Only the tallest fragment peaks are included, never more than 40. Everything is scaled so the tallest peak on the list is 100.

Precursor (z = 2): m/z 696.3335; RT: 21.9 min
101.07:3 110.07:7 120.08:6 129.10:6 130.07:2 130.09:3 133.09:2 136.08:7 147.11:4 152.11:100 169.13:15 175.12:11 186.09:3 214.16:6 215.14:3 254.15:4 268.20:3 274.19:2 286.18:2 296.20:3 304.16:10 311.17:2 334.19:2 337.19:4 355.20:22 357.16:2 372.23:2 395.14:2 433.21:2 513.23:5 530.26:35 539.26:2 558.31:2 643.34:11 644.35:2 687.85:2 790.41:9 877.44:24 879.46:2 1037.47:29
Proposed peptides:
#1 TGK(+68.03)C(+57.02)SFLPEER	0.99
Mods: crotonylation on K3 and carbamidomethylation on C4
Molecular formula: C60H94N16O20S
Monoisotopic mass: 1390.6551 Da
Matched intensity: 48%
Protein: Exodeoxyribonuclease III (xthA, P09030)
Species: Escherichia coli
Precursor neutral mass: 1390.652 Da
Interpreted peaks:
- 120.08: F immonium
- 175.12: y(1)
- 254.15: internal GK(+68.03)
- 304.16: y(2)
- 337.19: b(3)-H2O
- 355.20: b(3)
- 357.16: internal K(+68.03)C(+57.02)
- 395.14: internal C(+57.02)SF
- 433.21: y(3)
- 513.23: y(4)-NH3
- 530.26: y(4)
- 643.34: y(5)
- 790.41: y(6)
- 877.44: y(7)
- 1037.47: y(8)

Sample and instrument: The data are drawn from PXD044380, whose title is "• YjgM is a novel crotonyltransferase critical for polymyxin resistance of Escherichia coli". Source organism: Escherichia coli. Conditions of this sample: material: whole-cell protein; genotype: wild type; extract: crotonyl-lysine peptide enrichment. Digest: trypsin. Fragment spectra were generated by HCD and measured on Q Exactive.